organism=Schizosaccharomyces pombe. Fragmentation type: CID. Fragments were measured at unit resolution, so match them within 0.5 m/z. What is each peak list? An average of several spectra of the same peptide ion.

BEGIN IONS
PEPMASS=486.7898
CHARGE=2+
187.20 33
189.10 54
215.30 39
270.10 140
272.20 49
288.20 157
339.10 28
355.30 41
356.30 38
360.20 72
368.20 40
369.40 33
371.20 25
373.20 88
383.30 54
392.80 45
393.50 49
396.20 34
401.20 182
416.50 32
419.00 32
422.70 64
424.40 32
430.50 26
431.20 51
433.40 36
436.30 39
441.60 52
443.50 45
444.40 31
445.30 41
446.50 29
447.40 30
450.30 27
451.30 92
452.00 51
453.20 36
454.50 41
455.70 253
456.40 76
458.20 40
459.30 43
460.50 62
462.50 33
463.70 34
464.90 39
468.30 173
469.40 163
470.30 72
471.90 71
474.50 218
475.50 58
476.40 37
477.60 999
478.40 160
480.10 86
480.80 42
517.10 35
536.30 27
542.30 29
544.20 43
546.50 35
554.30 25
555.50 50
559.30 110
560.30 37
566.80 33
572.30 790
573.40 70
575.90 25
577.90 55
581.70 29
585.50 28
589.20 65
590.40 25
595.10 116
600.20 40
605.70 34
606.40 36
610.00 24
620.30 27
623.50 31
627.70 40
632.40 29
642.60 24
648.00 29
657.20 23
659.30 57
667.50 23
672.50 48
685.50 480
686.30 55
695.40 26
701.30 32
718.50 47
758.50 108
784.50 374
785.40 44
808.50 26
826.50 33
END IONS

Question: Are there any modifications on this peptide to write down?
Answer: Modifications to report: none.

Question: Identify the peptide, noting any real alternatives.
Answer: TSVLPSLQK
How sure: near certain

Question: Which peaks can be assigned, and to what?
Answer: 572.30 (y5+); 685.50 (y6+); 784.50 (y7+); 189.10 (b2+); 288.20 (b3+); 401.20 (b4+); 826.50 (b8+); 554.30 (y5-H2O+); 270.10 (b3-H2O+); 808.50 (b8-H2O+); 477.60 (prec-H2O++); 573.40 (y5+ iso1); 785.40 (y7+ iso1)

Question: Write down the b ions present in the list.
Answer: b2, b3, b4 and b8.